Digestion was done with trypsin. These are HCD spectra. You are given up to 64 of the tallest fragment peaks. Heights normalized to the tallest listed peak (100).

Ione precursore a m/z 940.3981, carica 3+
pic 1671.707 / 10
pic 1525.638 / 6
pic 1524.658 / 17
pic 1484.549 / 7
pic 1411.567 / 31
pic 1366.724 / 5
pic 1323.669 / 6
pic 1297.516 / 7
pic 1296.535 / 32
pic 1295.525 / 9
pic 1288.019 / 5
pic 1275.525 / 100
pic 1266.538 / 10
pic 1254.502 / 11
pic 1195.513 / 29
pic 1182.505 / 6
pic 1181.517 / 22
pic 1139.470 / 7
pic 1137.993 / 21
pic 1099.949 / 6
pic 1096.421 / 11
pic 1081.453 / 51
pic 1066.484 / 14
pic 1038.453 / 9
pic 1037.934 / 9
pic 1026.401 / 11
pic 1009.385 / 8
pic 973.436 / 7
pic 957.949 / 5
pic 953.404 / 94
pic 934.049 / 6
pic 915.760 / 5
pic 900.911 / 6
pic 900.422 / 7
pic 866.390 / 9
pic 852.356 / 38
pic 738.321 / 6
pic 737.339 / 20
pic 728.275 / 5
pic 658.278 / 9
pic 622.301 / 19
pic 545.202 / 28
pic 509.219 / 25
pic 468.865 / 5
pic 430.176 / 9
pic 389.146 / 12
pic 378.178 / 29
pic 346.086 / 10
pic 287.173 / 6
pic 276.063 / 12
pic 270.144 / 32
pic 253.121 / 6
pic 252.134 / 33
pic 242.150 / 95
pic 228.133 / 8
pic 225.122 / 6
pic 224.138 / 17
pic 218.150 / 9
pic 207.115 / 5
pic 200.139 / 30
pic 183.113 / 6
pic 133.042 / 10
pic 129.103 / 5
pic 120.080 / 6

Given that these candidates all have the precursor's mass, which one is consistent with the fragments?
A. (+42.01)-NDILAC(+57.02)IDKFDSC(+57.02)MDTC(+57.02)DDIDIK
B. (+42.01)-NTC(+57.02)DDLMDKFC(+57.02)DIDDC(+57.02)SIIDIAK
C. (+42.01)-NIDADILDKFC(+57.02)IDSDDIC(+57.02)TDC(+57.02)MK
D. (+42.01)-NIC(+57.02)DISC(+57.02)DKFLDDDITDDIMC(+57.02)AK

The peptide is (+42.01)-NIC(+57.02)DISC(+57.02)DKFLDDDITDDIMC(+57.02)AK (D). Matches among the b and y ions: 0 for A, 1 for B, 3 for C and 24 for D.

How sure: very strong
Fragment ions:
| m/z | ion |
|---|---|
| 1275.525 | y21^2+ |
| 242.150 | a2 |
| 953.404 | y8 |
| 1081.453 | y18^2+ |
| 852.356 | y7 |
| 252.134 | b2-H2O |
| 270.144 | b2 |
| 1296.535 | y11 |
| 1411.567 | y12 |
| 200.139 | y2-H2O |
| 1195.513 | y20^2+ |
| 378.178 | y3 |
| 545.202 | b4 |
| 509.219 | y4 |
| 1181.517 | y10 |
| 1137.993 | y19^2+ |
| 737.339 | y6 |
| 622.301 | y5 |
| 1524.658 | y13 |
| 1066.484 | y9 |
| 389.146 | int IC(+57.02)D |
| 276.063 | int C(+57.02)D |
| 1266.538 | y21-H2O^2+ |
| 346.086 | int DDD |
| 1671.707 | y14 |
| 133.042 | Imm-C(cam) |
| 1295.525 | b10 |
| 658.278 | b5 |
| 430.176 | b3 |
| 1037.934 | y17^2+ |
| 218.150 | y2 |
| 900.422 | y15^2+ |
| 120.080 | Imm-F |
| 253.121 | b2-NH3 |
| 129.103 | y1-H2O |